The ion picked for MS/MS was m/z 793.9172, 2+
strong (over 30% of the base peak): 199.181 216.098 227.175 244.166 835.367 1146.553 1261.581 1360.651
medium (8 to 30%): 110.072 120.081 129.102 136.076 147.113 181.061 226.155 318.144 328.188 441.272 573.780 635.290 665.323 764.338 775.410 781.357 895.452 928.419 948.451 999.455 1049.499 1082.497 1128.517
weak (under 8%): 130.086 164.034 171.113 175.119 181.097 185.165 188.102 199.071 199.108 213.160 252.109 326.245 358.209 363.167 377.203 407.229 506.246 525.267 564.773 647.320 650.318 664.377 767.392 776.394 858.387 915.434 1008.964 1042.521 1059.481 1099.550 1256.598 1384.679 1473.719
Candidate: ILVDPTLAEEESE[+14.0157]K (0.85); else anything else (0.15)
Calculated mass: 1585.8087 Da
Error: +7.0 ppm
Explained intensity: 62%
Backbone bonds with an ion: 12 of 13
Labelled peaks: 227.18 b2; 1146.55 y10; 199.18 a2; 1261.58 y11; 1360.65 y12; 835.37 y7; 129.10 y1-H2O; 573.78 y10(2+); 948.45 y8; 147.11 y1; 328.19 internal LVD; 1049.50 y9; 441.27 b4; 764.34 y6; 635.29 y5; 506.25 y4; 130.09 y1-NH3; 377.20 y3; 171.11 internal PT-CO; 564.77 y10-H2O(2+); 185.17 internal LV-CO; 326.25 b3; 199.11 internal PT; 213.16 internal LV; 1473.72 y13; 181.10 internal PT-H2O

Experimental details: The biological source of the sample is Maribacter sp. MAR_2009_72. The sample: strain: MAR_2009_72 (DSM 29384); material: cells; medium: HaHa_100V with 0.3 g/L casamino acids; treatment: galactose; dose: 2 g/L; time: harvest at OD600 0.25. Peptides were produced with trypsin as the protease. Instrument: Q Exactive HF (fragmentation by HCD).